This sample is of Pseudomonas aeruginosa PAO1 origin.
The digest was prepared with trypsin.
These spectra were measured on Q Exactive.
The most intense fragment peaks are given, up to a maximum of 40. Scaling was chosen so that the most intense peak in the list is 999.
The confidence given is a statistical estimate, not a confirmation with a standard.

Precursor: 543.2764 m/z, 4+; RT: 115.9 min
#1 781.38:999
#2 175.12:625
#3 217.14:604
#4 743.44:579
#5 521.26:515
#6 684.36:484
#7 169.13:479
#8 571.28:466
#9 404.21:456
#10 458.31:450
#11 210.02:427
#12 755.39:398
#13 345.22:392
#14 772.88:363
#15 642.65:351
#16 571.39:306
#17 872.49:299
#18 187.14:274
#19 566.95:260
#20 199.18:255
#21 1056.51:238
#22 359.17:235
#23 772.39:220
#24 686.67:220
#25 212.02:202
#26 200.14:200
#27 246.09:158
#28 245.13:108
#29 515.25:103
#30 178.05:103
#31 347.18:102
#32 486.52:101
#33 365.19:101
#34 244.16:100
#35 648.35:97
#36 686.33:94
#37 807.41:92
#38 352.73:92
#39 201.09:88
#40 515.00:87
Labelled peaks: y1 +R at 175.12, y6 at 807.41, y6++ at 404.21, y13++ at 781.38, y13+++ at 521.26, y14+++ +H at 566.95, y16+++ +NI at 642.65, y17+++ +M at 686.33, y17++++ at 515.00, b2 +IM at 245.13, b3 +N at 359.17, y13-H2O++ at 772.39, y13-NH3++ at 772.88, a2 at 217.14, int MN at 246.09, int NIH at 365.19, y17++++ iso1 at 515.25
Candidate sequences:
1. IMNIHPGVTREDSPYERR [90%]
Modified residues: none
Precursor error: +0.7 ppm
Intensity explained: 46%
Bonds covered: 7 of 17
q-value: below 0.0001
Protein's organism: Pseudomonas aeruginosa
Observed mass: 2169.076 Da
Residues whose order the peaks leave open: P6-D12, S13-R17